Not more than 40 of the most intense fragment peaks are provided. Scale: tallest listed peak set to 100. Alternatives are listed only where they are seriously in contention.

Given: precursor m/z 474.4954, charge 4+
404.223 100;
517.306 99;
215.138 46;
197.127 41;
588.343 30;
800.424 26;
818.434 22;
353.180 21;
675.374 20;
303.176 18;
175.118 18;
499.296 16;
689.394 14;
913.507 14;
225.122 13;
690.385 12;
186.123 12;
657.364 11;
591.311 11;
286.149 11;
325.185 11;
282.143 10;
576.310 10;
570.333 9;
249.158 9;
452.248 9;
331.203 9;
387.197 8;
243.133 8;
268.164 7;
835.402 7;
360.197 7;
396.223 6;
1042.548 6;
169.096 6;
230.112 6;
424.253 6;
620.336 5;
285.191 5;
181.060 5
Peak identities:
mz,ion
175.118,y1
303.176,y2
404.223,y3
517.306,y4
588.343,y5
675.374,y6
835.402,y7
243.133,b2
818.434,b7
286.149,y2-NH3
387.197,y3-NH3
499.296,y4-H2O
570.333,y5-H2O
657.364,y6-H2O
225.122,b2-H2O
282.143,b3-H2O
353.180,b4-H2O
452.248,b5-H2O
800.424,b7-H2O
913.507,b8-H2O
1042.548,b9-H2O
215.138,a2
230.112,internal TQ
285.191,internal VK[Carbamidomethyl]
591.311,internal K[Carbamidomethyl]YLE
Suggested sequence: EIGAVK[Carbamidomethyl]YLEC[Carbamidomethyl]SALTQR
Match probability: 75%
Other contenders: another sequence or form (25%)
Neutral mass: 1893.952 Da

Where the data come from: Sampled organism(s): Mus musculus. The sample: material: neutrophils; treatment: fMLP; bait GST-Rac1-G15A; extract: GST-Rac1-G15A pull-down, high-pH reversed-phase fractions. The peptides come from proteins digested with trypsin. Mass spectrometer: Orbitrap Fusion Lumos. Fragmentation method: HCD.